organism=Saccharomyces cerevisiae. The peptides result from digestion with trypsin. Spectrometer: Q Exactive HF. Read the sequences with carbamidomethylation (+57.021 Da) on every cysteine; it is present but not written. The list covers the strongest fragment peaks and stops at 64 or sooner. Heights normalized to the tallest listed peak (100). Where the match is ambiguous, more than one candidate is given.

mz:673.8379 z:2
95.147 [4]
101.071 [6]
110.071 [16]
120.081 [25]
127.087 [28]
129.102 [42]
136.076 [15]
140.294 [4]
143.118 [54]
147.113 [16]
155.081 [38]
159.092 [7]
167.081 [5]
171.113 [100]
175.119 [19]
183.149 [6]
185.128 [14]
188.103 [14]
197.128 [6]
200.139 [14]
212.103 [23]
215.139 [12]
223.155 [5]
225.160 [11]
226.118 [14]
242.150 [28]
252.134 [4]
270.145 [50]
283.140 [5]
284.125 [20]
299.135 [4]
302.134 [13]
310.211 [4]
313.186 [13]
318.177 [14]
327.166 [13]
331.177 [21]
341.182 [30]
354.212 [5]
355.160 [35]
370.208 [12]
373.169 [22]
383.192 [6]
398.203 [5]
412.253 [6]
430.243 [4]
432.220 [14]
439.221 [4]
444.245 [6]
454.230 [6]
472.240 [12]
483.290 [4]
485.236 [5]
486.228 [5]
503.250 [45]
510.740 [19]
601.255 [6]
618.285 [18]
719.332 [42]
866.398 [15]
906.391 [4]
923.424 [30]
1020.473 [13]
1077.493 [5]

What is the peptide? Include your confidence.
VAVGPGFTDANGNK, 99%

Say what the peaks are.
| m/z | ion |
|---|---|
| 120.081 | F immonium |
| 127.087 | int GP-CO |
| 129.102 | y1-H2O |
| 143.118 | a2 |
| 147.113 | y1 |
| 155.081 | int GP |
| 171.113 | b2 |
| 212.103 | int GPG |
| 318.177 | y3 |
| 432.220 | y4 |
| 486.228 | y5-NH3 |
| 510.740 | y10²⁺ |
| 601.255 | y6-NH3 |
| 618.285 | y6 |
| 719.332 | y7 |
| 866.398 | y8 |
| 906.391 | y9-NH3 |
| 923.424 | y9 |
| 1020.473 | y10 |
| 1077.493 | y11 |

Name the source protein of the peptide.
10 kDa heat shock protein, mitochondrial (HSP10, P38910), residues 49 to 62.

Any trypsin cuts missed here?
No.